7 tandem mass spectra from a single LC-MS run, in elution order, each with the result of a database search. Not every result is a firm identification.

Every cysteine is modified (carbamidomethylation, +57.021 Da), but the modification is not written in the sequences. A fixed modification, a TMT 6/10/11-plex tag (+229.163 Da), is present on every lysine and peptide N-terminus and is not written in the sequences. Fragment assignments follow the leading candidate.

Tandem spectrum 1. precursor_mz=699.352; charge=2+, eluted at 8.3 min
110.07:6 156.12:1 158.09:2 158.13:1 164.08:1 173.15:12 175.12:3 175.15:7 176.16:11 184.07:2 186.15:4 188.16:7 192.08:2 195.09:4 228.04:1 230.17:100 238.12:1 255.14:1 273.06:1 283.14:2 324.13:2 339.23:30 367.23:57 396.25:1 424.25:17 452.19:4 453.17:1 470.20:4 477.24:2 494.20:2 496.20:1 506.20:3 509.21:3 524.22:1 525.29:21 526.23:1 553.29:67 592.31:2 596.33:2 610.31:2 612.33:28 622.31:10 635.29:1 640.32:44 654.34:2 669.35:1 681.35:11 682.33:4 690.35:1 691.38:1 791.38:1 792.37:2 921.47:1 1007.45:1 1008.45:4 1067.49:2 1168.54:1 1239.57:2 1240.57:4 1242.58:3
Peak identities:
158.09: y1-NH3
175.12: y1
230.17: tag ion
477.24: y5
592.31: b4
690.35: precursor-H2O++
691.38: b5
921.47: b7
1067.49: y11
Suggested sequence: TSSSVTEGSGTR (75%)

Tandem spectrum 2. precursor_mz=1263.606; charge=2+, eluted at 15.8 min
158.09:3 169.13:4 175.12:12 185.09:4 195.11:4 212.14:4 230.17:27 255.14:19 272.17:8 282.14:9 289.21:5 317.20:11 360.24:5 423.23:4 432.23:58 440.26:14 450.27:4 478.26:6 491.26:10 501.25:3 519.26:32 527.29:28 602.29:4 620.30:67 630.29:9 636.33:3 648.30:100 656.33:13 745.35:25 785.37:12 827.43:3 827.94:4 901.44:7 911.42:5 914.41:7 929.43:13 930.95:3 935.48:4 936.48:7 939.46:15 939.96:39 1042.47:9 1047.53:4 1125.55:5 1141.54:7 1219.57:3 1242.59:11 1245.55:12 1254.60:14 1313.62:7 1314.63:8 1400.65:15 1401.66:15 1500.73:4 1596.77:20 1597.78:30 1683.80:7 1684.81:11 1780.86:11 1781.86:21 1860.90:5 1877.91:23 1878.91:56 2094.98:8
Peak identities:
158.09: y1-NH3
175.12: y1
185.09: internal PS
195.11: internal PP
230.17: tag ion
255.14: y2-NH3
272.17: y2
282.14: internal PPS
289.21: a1
317.20: b1
423.23: y4-NH3
432.23: b2
440.26: y4
478.26: internal PPSPV
491.26: a3
501.25: b3-H2O
519.26: b3
527.29: y5
620.30: a4
630.29: b4-H2O
648.30: b4
656.33: y6
745.35: b5
785.37: y7
901.44: a7
911.42: b7-H2O
914.41: y8
929.43: b7
930.95: y18-NH3++
939.46: y18++
939.96: y18++ 13C
1042.47: y9
1125.55: b9
1141.54: y10
1242.59: y11
1254.60: precursor-NH3++
1313.62: y12
1314.63: y12 13C
1400.65: y13
1401.66: y13 13C
1596.77: y15
1597.78: y15 13C
1683.80: y16
1684.81: y16 13C
1780.86: y17
1781.86: y17 13C
1860.90: y18-NH3
1877.91: y18
1878.91: y18 13C
Suggested sequence: SDSEPPSPVSATVQEEESPAPR selected as M+1 (99%)
Molecular formula: C103[13C]4H170N27[15N]O42
Theoretical neutral mass: 2524.2132 Da

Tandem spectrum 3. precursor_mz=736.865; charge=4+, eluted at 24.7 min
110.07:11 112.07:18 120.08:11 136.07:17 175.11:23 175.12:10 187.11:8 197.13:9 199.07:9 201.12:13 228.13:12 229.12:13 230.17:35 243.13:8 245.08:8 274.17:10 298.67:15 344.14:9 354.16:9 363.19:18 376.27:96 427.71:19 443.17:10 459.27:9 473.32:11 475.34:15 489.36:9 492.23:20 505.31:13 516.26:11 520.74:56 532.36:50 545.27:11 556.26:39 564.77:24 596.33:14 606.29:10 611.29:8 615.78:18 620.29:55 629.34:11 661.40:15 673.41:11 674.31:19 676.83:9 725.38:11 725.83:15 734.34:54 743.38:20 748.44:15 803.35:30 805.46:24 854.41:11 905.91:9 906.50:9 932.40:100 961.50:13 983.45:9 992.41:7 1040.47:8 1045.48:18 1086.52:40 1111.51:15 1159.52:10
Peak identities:
110.07: immonium H
201.12: internal LD-CO
228.13: internal LN
229.12: internal LD
230.17: tag ion
245.08: internal ED
298.67: b4++
344.14: internal DVE
363.19: b5++
376.27: y1
427.71: b6++
459.27: b3
475.34: y2
492.23: b7++
520.74: b8++
532.36: y3
556.26: b9++
596.33: b4
611.29: b10-H2O++
620.29: b10++
661.40: y4
676.83: b11++
725.38: b5
725.83: b12-NH3++
734.34: b12++
748.44: y5
805.46: y6
854.41: b6
905.91: b15++
906.50: y7
983.45: b7
1040.47: b8
1111.51: b9
Suggested sequence: ATGHEEEGAQLDVEDLNTGSEGVK selected as M+1 (98%)
Molecular formula: C117[13C]8H201N31[15N]2O48
Theoretical neutral mass: 2942.4511 Da

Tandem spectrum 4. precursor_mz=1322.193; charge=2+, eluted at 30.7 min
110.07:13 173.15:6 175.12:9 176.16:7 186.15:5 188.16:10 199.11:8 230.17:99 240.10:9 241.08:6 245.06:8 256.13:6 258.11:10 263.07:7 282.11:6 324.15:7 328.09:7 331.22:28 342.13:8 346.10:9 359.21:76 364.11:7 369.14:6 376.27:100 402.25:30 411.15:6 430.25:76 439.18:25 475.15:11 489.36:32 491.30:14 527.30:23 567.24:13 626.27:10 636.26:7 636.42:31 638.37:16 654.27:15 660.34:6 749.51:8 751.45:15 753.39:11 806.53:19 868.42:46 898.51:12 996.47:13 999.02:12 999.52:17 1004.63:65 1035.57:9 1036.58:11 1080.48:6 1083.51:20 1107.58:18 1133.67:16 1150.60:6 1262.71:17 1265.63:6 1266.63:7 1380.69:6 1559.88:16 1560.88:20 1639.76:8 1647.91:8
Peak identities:
199.11: internal PT
230.17: tag ion
256.13: internal PTG
324.15: internal PPE
331.22: a1
342.13: internal PED
359.21: b1
376.27: y1
402.25: a2
430.25: b2
439.18: internal PPED
489.36: y2
527.30: b3
567.24: internal PPEDQ
636.42: y3
654.27: internal PPEDQS
749.51: y4
753.39: b5
806.53: y5
868.42: b6
996.47: b7
1004.63: y7
1083.51: b8
1133.67: y8
1262.71: y9
1559.88: y12
1560.88: y12 13C
Suggested sequence: EAPPEDQSPTVEEPTGLFLK selected as M+1 (99%)
Molecular formula: C113[13C]8H190N24[15N]2O39
Theoretical neutral mass: 2641.3893 Da

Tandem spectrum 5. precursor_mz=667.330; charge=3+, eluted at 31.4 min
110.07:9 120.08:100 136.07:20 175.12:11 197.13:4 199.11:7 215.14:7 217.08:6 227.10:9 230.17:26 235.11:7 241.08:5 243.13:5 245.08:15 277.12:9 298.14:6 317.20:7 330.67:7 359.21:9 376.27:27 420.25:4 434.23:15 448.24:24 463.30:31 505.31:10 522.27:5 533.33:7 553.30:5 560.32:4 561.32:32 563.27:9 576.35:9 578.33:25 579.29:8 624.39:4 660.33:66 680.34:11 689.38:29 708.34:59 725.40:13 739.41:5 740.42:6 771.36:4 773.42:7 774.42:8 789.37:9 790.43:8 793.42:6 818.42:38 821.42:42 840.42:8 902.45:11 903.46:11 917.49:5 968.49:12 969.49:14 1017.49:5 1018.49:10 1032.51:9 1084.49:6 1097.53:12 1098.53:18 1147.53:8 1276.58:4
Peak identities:
120.08: immonium F
136.07: immonium Y
175.12: y1
199.11: internal EP-CO
215.14: internal EL-CO
227.10: internal EP
230.17: tag ion
243.13: internal EL
277.12: internal FE
298.14: internal PEA
330.67: y6++
359.21: b1
434.23: y4
522.27: b2
563.27: y5
579.29: b3
660.33: y6
680.34: a4
708.34: b4
771.36: y7-H2O
789.37: y7
793.42: a5
821.42: b5
902.45: y8
903.46: y8 13C
968.49: b6
969.49: b6 13C
1097.53: b7
1098.53: b7 13C
Suggested sequence: EYGELFELEPEATSR selected as M+1 (99%)
Molecular formula: C86[13C]4H136N19[15N]O31
Theoretical neutral mass: 1997.9785 Da

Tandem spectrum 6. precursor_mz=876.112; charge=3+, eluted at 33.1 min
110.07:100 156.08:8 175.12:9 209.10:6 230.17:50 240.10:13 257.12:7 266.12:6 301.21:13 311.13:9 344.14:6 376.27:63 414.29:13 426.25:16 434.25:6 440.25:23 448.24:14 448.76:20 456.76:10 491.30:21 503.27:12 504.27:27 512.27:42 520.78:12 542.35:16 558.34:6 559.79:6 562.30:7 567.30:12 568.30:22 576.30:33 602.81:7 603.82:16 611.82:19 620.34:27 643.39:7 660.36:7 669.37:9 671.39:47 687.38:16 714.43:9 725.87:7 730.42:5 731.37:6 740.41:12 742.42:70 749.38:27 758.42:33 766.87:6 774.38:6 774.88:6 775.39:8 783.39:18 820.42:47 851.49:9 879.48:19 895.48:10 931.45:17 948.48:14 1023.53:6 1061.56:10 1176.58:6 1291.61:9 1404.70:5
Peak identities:
110.07: immonium H
230.17: tag ion
257.12: internal QQ
301.21: b1
344.14: internal LDD
376.27: y1
414.29: b2
448.24: b6++
491.30: y2
503.27: b7-H2O++
512.27: b7++
542.35: b3
567.30: b8-H2O++
576.30: b8++
602.81: b9-H2O++
611.82: b9++
620.34: y3
643.39: a4
671.39: b4
714.43: a5
725.87: b11++
731.37: y4-H2O
742.42: b5
749.38: y4
774.38: b12-H2O++
774.88: b12-NH3++
783.39: b12++
820.42: y5
895.48: b6
931.45: y6-NH3
948.48: y6
1023.53: b7
1061.56: y7
1176.58: y8
1291.61: y9
1404.70: y10
Suggested sequence: ALQEAH(ox)QQALDDLQAEEDK (70%)

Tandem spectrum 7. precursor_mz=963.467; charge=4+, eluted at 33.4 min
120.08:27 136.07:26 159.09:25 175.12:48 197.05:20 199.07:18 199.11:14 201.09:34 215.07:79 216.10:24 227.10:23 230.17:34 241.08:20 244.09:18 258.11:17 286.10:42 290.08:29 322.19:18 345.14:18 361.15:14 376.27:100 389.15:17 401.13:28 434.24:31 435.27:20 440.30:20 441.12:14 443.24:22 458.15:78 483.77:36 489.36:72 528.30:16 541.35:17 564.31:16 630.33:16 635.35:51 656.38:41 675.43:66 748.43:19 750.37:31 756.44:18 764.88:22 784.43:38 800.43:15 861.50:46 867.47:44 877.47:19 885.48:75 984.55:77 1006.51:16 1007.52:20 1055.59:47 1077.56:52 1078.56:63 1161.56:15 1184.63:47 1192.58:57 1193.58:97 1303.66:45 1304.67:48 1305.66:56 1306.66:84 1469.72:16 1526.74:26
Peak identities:
120.08: immonium F
159.09: immonium W
230.17: tag ion
345.14: internal TDQ
376.27: y1
389.15: internal CEV
440.30: b2
489.36: y2
541.35: b3
656.38: b4
675.43: y3
756.44: a5
784.43: b5
861.50: y5
867.47: b6-H2O
885.48: b6
984.55: b7
1055.59: b8
1184.63: b9
1303.66: y9
1304.67: y9 13C
1305.66: y9 13C2
1306.66: y9 13C3
Suggested sequence: PLTDQTVAESQEAVFECEVANPESEGEWLK (90%)
Molecular formula: C162[13C]8H262N38[15N]2O59S
Theoretical neutral mass: 3849.8661 Da

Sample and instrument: Protein cleavage by trypsin. MS/MS fragmentation: HCD.